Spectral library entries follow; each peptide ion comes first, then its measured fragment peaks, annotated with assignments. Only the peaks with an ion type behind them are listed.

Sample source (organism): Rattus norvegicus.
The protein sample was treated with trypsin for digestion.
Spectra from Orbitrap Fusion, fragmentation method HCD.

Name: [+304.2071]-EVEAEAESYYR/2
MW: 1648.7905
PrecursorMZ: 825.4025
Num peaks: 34
136.076 49 immonium Y
158.092 18 y(1)-17
175.119 75 y(1)
201.087 22 EA internal
270.108 10 AES-18 internal
288.119 9 AES internal
300.156 7 VEA internal
305.215 21 cleaved tag
312.119 9 EAE-18 internal
321.156 41 y(2)-17
330.130 7 EAE internal
338.182 18 y(2)
406.262 17 a(1)
434.257 79 b(1)
484.219 17 y(3)-17
501.246 17 y(3)
505.331 10 a(2)
533.326 27 b(2)
571.251 8 y(4)-17
588.278 100 y(4)
662.368 49 b(3)
717.320 7 y(5)
733.405 33 b(4)
788.358 62 y(6)
816.397 14 p-18^2
862.448 47 b(5)
917.399 11 y(7)
933.485 19 b(6)
988.437 61 y(8)
1062.527 22 b(7)
1117.480 24 y(9)
1131.547 11 b(8)-18
1149.560 15 b(8)
1216.549 47 y(10)
Chance of being right: 99%